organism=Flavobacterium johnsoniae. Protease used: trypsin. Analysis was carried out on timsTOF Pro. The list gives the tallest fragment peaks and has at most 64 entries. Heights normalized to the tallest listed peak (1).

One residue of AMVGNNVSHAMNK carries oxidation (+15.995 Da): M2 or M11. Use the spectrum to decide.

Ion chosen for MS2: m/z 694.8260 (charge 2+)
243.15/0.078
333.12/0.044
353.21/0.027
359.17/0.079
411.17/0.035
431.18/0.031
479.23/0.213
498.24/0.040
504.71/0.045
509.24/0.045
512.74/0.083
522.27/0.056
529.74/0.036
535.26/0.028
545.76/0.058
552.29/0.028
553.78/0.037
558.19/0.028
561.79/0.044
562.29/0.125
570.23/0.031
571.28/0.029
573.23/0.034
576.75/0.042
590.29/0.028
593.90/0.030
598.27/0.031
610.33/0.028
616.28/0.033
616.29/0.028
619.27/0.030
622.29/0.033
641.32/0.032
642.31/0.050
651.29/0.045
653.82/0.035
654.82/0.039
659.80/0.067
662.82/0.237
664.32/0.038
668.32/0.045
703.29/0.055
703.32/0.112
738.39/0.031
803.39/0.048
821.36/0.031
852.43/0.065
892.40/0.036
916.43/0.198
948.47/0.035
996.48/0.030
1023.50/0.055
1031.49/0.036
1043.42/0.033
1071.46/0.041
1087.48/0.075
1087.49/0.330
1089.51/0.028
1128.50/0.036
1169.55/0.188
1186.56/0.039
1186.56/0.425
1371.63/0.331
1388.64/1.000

The modification is placed on M11, which gives AMVGNNVSHAM[Oxidation]NK. y4+ at 479.23, y10+ at 1087.49 and y11+ at 1186.56: consistent with M11, not with M2.

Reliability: firm
Assigned peaks:
  243.15 y2-H2O+
  359.17 b4+
  479.23 y4+
  552.29 y5-CH4SO+
  570.23 b6-NH3+
  616.29 y5+
  662.82 p-CH4SO++
  668.32 b7-H2O+
  703.32 y6+
  738.39 y7-CH4SO+
  852.43 y8-CH4SO+
  892.40 b9-H2O+
  916.43 y8+
  1087.49 y10+
  1128.50 b11+
  1169.55 y11-NH3+
  1186.56 y11+
  1388.64 p+